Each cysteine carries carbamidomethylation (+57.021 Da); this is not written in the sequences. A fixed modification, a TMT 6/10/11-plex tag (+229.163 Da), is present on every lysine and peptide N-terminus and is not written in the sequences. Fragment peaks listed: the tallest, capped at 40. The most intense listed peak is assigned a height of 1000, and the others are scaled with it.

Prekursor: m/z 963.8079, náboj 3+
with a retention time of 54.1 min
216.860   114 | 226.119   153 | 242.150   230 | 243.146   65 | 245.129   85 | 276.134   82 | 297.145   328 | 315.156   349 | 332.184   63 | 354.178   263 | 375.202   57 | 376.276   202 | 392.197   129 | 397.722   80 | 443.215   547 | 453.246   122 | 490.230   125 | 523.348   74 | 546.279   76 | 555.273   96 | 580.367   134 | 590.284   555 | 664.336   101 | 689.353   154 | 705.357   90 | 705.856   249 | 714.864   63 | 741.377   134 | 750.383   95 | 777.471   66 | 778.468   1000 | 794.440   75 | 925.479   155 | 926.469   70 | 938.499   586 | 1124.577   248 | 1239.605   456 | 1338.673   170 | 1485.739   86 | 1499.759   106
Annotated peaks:
354.178	int PQQ
392.197	int PFF
397.722	b5²⁺
453.246	int PQQV
546.279	b8-H2O²⁺
664.336	b10²⁺
705.357	y6
705.856	b11-H2O²⁺
714.864	b11²⁺
741.377	b12-H2O²⁺
750.383	b12²⁺
794.440	b5
925.479	b6
1239.605	b9-NH3
1499.759	b12
What it could be:
  IQHADMPSFATAPFFYMPQQVAY | fairly high
Modified residues: only the fixed ones; Calculated monoisotopic mass: 2888.3869 Da; Bonds covered: 6 of 22; Protein: Tubulin tyrosine ligase like 12 (Ttll12, D4A1Q9); Residues: 245-267; Species: Rattus norvegicus; Cleavage: one end was not made by the enzyme

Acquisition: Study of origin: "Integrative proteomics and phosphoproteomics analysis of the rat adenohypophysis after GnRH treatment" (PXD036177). The analysed material came from Rattus norvegicus. The sample: material: adenohypophysis; multiplexed conditions: negative control and GnRH (gonadorelin) treated. The proteins were cleaved with trypsin. The instrument in this experiment was Q Exactive HF; ions were fragmented by HCD.